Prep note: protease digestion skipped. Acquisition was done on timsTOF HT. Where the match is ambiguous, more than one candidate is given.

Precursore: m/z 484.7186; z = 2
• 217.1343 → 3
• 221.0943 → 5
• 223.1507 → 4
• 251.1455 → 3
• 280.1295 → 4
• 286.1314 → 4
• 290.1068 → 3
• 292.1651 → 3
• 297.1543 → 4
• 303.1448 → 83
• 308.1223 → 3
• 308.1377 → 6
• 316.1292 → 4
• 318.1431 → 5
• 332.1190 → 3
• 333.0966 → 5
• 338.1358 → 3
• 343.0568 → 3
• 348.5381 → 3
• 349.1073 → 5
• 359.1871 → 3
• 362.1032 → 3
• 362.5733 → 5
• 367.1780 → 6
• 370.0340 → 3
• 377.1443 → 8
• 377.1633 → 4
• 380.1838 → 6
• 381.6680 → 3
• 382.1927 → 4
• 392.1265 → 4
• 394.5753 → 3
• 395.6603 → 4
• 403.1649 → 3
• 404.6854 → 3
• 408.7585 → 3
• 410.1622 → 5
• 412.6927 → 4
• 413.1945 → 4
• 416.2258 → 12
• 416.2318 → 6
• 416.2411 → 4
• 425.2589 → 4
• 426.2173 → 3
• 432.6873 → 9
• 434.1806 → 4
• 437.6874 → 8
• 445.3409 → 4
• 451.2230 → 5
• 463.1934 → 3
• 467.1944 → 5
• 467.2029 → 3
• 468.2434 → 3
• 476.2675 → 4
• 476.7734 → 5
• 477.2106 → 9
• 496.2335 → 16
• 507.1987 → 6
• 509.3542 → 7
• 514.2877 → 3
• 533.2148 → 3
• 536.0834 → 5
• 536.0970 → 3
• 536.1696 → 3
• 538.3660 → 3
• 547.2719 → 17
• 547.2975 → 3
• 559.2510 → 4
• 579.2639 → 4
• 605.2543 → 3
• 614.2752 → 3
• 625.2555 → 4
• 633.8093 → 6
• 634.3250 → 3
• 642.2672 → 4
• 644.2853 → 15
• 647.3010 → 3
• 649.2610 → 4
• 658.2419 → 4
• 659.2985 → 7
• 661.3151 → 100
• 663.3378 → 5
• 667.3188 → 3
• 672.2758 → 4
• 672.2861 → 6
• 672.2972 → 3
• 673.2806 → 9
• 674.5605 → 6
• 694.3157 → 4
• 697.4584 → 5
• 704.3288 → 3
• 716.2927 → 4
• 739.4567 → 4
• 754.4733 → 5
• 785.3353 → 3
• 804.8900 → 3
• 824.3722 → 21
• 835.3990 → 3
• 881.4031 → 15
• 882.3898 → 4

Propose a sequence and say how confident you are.
SGYNMIHF
Confidence: secure, 99%

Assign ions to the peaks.
661.3151 is y5; 303.1448 is y2; 824.3722 is y6; 547.2719 is y4; 496.2335 is int NMIH; 644.2853 is y5-NH3; 881.4031 is y7; 432.6873 is y7-NH3++; 416.2318 is y3; 221.0943 is int GY; 382.1927 is int MIH; 649.2610 is b6-NH3; 412.6927 is y6++; 280.1295 is a3; 308.1223 is b3; 785.3353 is b7-H2O

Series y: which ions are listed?
y2, y3, y4, y5, y6 and y7.

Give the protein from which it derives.
Glycogen debranching enzyme (Agl, F8VPN4), residues 153 to 160.

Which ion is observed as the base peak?
m/z 661.3151: y5, the last 5 residues (NMIHF), charge 1+.

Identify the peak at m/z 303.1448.
The peak at m/z 303.1448 is y2: the last 2 residues (HF), charge 1+.